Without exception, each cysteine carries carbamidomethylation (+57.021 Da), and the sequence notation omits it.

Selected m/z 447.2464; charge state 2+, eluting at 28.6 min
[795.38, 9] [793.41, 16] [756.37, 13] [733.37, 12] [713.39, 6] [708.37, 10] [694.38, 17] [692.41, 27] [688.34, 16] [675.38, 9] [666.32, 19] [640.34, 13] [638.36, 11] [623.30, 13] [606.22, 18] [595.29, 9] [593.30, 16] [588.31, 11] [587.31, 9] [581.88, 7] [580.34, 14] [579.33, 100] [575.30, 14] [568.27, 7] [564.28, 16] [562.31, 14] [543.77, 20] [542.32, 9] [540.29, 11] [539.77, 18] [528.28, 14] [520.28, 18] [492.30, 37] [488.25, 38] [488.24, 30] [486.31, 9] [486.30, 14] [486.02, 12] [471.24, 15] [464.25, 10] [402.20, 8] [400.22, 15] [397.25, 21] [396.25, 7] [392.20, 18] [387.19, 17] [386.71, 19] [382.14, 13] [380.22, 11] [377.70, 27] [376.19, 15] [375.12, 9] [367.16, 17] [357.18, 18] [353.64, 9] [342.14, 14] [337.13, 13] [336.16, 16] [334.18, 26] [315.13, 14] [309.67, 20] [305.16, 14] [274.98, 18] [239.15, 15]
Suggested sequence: SNLSAVFR (90%)
Modified residues: none; Theoretical neutral mass: 892.4767 Da; Intensity explained: 18%; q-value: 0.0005; Species: Brucella abortus; Measured neutral mass: 892.478 Da
Peak assignments: y(4) = 492.30; y(5) = 579.33; y(6) = 692.41; b(4) = 402.20; y(2)-17 = 305.16; y(6)-17 = 675.38

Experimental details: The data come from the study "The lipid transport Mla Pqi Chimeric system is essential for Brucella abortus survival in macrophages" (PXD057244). Taxon: Brucella abortus. Sample details: material: cell lysate; extract: Strep-tag affinity pull-down of MpcA (MagStrep XT beads). For digestion, trypsin was used. Instrument for these spectra: timsTOF Pro.